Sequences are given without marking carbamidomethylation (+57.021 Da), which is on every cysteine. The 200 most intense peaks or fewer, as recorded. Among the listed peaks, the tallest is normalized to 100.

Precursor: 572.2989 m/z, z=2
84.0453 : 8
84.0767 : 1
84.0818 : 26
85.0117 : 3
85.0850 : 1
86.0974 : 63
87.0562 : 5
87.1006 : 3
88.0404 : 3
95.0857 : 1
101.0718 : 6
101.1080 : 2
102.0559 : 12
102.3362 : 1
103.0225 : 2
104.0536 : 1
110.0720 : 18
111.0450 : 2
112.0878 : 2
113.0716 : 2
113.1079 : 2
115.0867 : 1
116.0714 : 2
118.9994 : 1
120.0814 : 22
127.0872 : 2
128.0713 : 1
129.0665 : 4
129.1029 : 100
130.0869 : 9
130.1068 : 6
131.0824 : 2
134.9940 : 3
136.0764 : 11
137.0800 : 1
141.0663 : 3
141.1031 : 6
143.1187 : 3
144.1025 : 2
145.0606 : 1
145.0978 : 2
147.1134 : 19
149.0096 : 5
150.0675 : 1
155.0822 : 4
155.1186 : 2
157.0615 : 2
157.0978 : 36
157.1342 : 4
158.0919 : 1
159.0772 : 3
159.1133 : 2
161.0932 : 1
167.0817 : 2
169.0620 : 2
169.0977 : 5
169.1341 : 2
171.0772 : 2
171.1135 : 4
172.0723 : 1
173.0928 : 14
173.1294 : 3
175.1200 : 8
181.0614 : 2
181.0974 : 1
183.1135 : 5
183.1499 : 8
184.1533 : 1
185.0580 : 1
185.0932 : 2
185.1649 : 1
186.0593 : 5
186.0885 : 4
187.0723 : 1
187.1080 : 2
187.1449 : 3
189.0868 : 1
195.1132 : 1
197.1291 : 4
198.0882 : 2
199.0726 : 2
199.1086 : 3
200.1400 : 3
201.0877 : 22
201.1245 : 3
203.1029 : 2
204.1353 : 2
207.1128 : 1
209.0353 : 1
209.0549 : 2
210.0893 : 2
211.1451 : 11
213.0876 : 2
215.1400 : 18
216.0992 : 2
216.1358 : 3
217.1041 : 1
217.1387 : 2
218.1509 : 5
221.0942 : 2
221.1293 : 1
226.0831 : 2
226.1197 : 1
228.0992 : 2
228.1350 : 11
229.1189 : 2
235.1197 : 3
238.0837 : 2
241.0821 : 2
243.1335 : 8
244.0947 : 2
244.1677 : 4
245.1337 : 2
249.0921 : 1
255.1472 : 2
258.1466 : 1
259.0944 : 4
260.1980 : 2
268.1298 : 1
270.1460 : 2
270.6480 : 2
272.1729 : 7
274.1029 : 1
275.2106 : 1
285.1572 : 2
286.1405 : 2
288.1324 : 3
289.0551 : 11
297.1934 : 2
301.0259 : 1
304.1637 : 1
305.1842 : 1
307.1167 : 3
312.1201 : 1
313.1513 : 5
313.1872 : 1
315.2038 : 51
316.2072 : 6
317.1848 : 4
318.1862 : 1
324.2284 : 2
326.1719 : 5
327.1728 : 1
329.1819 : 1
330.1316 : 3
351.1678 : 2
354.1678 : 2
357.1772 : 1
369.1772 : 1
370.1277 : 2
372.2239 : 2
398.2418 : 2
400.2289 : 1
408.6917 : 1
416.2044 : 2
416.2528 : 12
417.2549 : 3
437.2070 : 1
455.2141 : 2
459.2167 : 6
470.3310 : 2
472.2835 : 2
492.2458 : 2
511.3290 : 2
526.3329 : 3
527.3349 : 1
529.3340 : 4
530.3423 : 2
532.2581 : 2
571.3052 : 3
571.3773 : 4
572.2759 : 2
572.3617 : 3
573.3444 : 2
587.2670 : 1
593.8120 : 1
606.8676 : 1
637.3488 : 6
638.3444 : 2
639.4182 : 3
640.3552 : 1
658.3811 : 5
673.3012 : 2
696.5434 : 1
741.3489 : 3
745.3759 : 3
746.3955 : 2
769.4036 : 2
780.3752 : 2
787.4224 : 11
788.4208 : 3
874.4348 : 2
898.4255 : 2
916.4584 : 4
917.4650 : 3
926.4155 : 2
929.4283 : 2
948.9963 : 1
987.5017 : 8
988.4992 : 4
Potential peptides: {"GVAEEELTPAK": 0.99}
Modifications: none
Matched intensity: 58%
Backbone bonds with an ion: 9 of 10
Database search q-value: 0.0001
Taxon: Kuenenia stuttgartiensis
Observed mass: 1142.583 Da
Residues whose order the peaks leave open: G1-V2
What each peak is: 147.1134: y1; 218.1509: y2; 315.2038: y3; 416.2528: y4; 529.3340: y5; 658.3811: y6; 787.4224: y7; 916.4584: y8; 987.5017: y9; 157.0978: b2; 228.1350: b3; 357.1772: b4; 130.0869: y1-NH3; 201.1245: y2-NH3; 297.1934: y3-H2O; 398.2418: y4-H2O; 511.3290: y5-H2O; 129.1029: a2; 200.1400: a3; 329.1819: a4; 141.1031: internal-PA-CO; 143.1187: internal-VA-CO; 169.0977: internal-PA; 171.1135: internal-VA; 173.0928: internal-AE-CO; 181.0974: internal-TP-H2O; 187.1449: internal-LT-CO; 197.1291: internal-LT-H2O; 199.1086: internal-TP; 201.0877: internal-AE; 215.1400: internal-LT; 241.0821: internal-EE-H2O; 243.1335: internal-EL; 259.0944: internal-EE; 270.1460: internal-TPA; 312.1201: internal-AEE-H2O; 330.1316: internal-AEE; 84.0453: immonium E-H2O; 84.0818: immonium K-NH3; 86.0974: immonium L/I; 101.1080: immonium K; 102.0559: immonium E; 85.0850: immonium K-NH3 13C; 87.1006: immonium L/I 13C; 130.1068: a2 13C; 316.2072: y3 13C; 417.2549: y4 13C; 530.3423: y5 13C; 788.4208: y7 13C; 917.4650: y8 13C; 988.4992: y9 13C

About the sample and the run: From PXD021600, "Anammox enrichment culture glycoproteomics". The study covers Candidatus Kuenenia stuttgartensis and Candidatus Brocadia sapporoensis. Conditions of this sample: material: enrichment culture biomass. The peptides result from digestion with trypsin. Instrument: Q Exactive (fragmentation by HCD).